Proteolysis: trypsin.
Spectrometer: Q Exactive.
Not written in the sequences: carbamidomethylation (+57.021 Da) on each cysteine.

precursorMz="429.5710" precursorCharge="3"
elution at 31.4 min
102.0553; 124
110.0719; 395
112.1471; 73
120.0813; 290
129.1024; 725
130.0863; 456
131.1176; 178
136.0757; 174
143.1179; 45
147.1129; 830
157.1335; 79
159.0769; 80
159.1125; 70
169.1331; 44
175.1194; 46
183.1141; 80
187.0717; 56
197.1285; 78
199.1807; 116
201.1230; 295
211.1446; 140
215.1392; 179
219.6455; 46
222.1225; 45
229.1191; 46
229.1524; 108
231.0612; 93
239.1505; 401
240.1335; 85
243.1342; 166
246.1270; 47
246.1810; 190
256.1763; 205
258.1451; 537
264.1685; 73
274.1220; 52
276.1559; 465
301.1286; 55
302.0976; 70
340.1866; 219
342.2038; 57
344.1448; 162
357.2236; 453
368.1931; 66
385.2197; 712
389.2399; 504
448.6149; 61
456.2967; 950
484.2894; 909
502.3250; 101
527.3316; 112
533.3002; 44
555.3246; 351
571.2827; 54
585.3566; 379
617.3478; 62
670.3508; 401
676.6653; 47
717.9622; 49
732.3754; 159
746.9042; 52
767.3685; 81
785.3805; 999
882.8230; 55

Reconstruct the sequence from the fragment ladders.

With m/z 429.5710 and charge 3+, the precursor has a neutral mass of 1285.691 Da.

y series read C-terminus first; origin at water plus a proton (19.018):
y1 147.1129: +128.0951 = K
y2 276.1559: +129.0430 = E
y3 389.2399: +113.0840 = L/I
y4 502.3250: +113.0851 = L/I
y5 617.3478: +115.0228 = D
y6 732.3754: +115.0276 = D
MH+ - last y ion: 554.32 = a gap, left open

We read the b series from the N-terminus, starting from a proton (1.007):
b2 256.1763: +255.1690 = a gap that fits R + V (order open)
b3 385.2197: +129.0434 = E
b4 484.2894: +99.0697 = V
b5 555.3246: +71.0352 = A
b6 670.3508: +115.0262 = D
b7 785.3805: +115.0297 = D

That gives <255.1690>EVADDLLEK; these steps do not settle the rest. Mass does not tell L from I, so L stands for either.

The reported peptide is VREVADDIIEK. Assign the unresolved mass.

VR weighs 255.170, for the gap of 255.1690.
The whole peptide comes to 1285.688 Da, against 1285.691 measured.

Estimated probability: 99%
Matched peaks:
imm E	102.0553
y_1-H2O	129.1024
y_1-NH3	130.0863
y_1	147.1129
internal-AD-CO	159.0769
internal-AD	187.0717
internal-EV-CO	201.1230
internal-IE-CO	215.1392
internal-EV	229.1191
internal-DD	231.0612
b_2-NH3	239.1505
internal-IE	243.1342
b_2	256.1763
y_2-H2O	258.1451
y_2	276.1559
internal-ADD	302.0976
internal-DII	342.2038
internal-DDI	344.1448
a_3	357.2236
b_3-NH3	368.1931
b_3	385.2197
y_3	389.2399
a_4	456.2967
b_4	484.2894
y_4	502.3250
a_5	527.3316
b_5	555.3246
y_5	617.3478
b_6	670.3508
y_6	732.3754
b_7-H2O	767.3685
b_7	785.3805